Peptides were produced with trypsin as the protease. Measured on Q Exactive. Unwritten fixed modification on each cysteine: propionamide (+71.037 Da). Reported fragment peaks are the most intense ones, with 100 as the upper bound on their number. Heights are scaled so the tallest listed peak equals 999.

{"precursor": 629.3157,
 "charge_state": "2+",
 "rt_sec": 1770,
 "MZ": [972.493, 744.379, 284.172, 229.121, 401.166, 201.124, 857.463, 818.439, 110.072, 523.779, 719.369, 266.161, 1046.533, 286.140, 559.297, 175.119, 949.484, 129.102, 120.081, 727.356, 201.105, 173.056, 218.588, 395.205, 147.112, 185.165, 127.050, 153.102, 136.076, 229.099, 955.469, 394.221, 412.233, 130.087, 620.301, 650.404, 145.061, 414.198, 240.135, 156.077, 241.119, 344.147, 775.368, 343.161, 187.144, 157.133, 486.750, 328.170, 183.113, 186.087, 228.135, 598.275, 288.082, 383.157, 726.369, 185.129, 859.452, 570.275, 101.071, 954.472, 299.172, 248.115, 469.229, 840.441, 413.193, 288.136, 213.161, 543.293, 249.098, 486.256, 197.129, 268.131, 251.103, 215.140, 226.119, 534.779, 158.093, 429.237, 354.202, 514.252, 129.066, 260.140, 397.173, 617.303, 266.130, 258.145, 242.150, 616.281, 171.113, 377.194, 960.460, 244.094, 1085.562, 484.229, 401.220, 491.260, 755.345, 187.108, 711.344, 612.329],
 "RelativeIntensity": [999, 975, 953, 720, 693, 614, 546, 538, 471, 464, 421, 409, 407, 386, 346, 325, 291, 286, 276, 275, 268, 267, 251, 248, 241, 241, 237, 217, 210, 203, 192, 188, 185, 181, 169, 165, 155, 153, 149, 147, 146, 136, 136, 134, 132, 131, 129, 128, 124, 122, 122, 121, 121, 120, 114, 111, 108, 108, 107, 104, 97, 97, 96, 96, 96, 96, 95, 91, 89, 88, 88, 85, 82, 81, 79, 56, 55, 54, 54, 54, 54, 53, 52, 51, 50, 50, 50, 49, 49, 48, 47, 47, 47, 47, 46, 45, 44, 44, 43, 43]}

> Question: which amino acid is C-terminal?
K, lysine.

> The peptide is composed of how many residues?
The peptide is 11 residues long.

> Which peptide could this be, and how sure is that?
{"GDIDLNAFQHK": "98%"}

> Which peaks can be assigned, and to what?
mz,ion
147.112,y(1)
284.172,y(2)
412.233,y(3)
559.297,y(4)
744.379,y(6)
857.463,y(7)
429.237,y(7)++
972.493,y(8)
486.750,y(8)++
1085.562,y(9)
543.293,y(9)++
173.056,b(2)
286.140,b(3)
401.166,b(4)
514.252,b(5)
129.102,y(1)-H2O
130.087,y(1)-NH3
266.161,y(2)-H2O
394.221,y(3)-H2O
395.205,y(3)-NH3
727.356,y(6)-NH3
840.441,y(7)-NH3
954.472,y(8)-H2O
955.469,y(8)-NH3
534.779,y(9)-NH3++
268.131,b(3)-H2O
383.157,b(4)-H2O
145.061,a(2)
258.145,a(3)
486.256,a(5)
620.301,precursor-H2O++
158.093,internal NA-CO
186.087,internal NA
228.135,internal LN
299.172,internal LNA
343.161,internal DLN
344.147,internal DID
413.193,internal FQH
414.198,internal DLNA
484.229,internal AFQH
101.071,Imm-Q
110.072,Imm-H
120.081,Imm-F

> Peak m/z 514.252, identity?
The signal at m/z 514.252 is annotated b(5): the first 5 residues (GDIDL), charge 1+.

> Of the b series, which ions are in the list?
b2, b3, b4 and b5.